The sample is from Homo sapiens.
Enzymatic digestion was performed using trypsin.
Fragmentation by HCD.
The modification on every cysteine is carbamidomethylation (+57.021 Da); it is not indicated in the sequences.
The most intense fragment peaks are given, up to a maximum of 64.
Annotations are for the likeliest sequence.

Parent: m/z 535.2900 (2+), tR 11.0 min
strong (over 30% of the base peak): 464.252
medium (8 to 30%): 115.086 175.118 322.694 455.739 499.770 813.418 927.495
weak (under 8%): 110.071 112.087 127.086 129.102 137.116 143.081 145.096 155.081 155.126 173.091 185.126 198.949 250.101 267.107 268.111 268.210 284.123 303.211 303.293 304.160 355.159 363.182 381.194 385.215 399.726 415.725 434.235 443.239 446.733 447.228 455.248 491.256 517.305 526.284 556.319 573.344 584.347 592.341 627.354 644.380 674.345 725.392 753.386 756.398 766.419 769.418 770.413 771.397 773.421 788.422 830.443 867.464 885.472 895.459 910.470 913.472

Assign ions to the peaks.
112.087 immonium R-NH3, 115.086 a(2), 127.086 PG-CO internal, 143.081 b(2), 155.081 PG internal, 175.118 y(1), 185.126 AL internal, 284.123 PGE internal, 304.160 y(2), 322.694 y(5)²⁺, 355.159 APGE internal, 415.725 y(7)²⁺, 455.248 y(8)-H2O²⁺, 455.739 y(8)-NH3²⁺, 464.252 y(8)²⁺, 491.256 y(9)-NH3²⁺, 499.770 y(9)²⁺, 526.284 p-H2O²⁺, 556.319 y(4)-NH3, 573.344 y(4), 627.354 y(5)-NH3, 644.380 y(5), 756.398 y(6)-NH3, 766.419 b(8), 773.421 y(6), 813.418 y(7)-NH3, 830.443 y(7), 867.464 a(9), 895.459 b(9), 910.470 y(8)-NH3, 927.495 y(8)

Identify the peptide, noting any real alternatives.
AAPGEALRER (almost certain, 99%)

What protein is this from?
Leucine zipper protein 1 (LUZP1, Q86V48), residues 808 to 817.

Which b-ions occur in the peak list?
b2, b8 and b9.